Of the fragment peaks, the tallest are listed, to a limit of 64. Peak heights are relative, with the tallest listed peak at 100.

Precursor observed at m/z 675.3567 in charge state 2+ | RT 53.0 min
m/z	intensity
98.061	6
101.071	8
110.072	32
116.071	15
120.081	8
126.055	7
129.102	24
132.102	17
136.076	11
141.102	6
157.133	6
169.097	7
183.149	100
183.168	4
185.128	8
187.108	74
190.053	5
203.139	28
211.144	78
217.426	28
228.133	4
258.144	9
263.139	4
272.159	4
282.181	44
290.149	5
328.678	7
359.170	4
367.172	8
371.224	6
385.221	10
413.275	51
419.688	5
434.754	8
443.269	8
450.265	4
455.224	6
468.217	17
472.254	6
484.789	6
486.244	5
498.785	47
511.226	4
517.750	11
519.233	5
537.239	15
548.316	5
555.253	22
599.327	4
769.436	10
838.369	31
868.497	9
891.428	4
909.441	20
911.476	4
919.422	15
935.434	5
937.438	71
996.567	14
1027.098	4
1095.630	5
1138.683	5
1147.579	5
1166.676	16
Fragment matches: y1 +L (132.102), y2 +A (203.139), y4 +PI (413.275), b4 (367.172), b5 +T (468.217), b6 +S (555.253), b9 +PEG (838.369), b9(2+) (419.688), b10 +V (937.438), b11(2+) +P (517.750), b12 +I (1147.579), y2-H2O (185.128), b6-H2O (537.239), b10-H2O (919.422), a10 (909.441), internal PIA (282.181), imm. H (110.072)
Candidate: AASHTSPEGVPIAL, 0.99
PTMs: none
Chemical formula: C59H96N16O20
Precursor mass error: +0.1 ppm
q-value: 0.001
Protein: Pupal cuticle protein Edg-78E (HERILL_LOCUS13156, A0A7R8V1D0)
Position in protein: 69-82
Neutral mass: 1348.699 Da

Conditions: Organism(s): Hermetia illucens. Experimental condition: material: whole larvae; time: fifth-instar larvae, 24 h after challenge; treatment: untreated control; extract: 8 M urea lysate, ultrafiltration filtrate (peptides). Take into account that no protease digestion was applied to these peptides. Mass spectrometer Q Exactive HF-X, fragmentation HCD.